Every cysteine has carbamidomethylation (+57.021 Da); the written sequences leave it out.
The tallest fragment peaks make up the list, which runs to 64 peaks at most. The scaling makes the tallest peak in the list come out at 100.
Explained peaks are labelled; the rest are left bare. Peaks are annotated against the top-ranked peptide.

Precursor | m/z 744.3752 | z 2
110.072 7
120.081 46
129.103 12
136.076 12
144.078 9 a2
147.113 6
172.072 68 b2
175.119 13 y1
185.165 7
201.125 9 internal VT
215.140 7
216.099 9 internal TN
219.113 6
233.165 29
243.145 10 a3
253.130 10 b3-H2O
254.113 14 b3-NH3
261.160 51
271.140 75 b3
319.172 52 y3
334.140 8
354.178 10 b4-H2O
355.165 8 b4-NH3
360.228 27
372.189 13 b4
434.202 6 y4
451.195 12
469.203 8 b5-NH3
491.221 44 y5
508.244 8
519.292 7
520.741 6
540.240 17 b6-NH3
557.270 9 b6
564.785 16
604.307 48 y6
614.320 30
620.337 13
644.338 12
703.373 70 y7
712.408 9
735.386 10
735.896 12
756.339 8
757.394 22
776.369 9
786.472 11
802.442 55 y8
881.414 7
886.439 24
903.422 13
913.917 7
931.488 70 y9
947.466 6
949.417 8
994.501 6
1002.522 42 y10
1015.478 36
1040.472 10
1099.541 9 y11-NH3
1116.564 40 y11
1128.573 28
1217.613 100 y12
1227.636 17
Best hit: NGVTNAEVVLGDGSR
Certainty: 0.99
Other possibilities: none found
Mods: none | Chemical formula: C60H102N20O24 | Calculated monoisotopic mass: 1486.7376 Da | Bonds covered: 12 of 14 | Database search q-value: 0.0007 | From protein: Protein-L-isoaspartate O-methyltransferase (C7S16_1792, A0AAW9D376) | Taxon: Burkholderia thailandensis | Precursor neutral mass: 1486.736 Da | Order taken from the database: N1-G2, G13-S14

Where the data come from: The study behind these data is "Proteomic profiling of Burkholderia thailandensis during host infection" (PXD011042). The study covers Homo sapiens and Burkholderia thailandensis. The study applies BONCAT labelling (azidonorleucine incorporated through an engineered methionyl-tRNA synthetase, then biotin click chemistry and streptavidin enrichment) to Burkholderia thailandensis. It profiles the bacterial proteome during infection of A549 human lung epithelial cells and compares it with bacterial monoculture in LB. Input lysates and enriched eluates were analysed, with three biological replicates per condition for the quantitative comparison. Experimental condition: extract: total lysate (input); fraction: gel band 9. Digestion of the proteins employed trypsin. MS used: Q Exactive.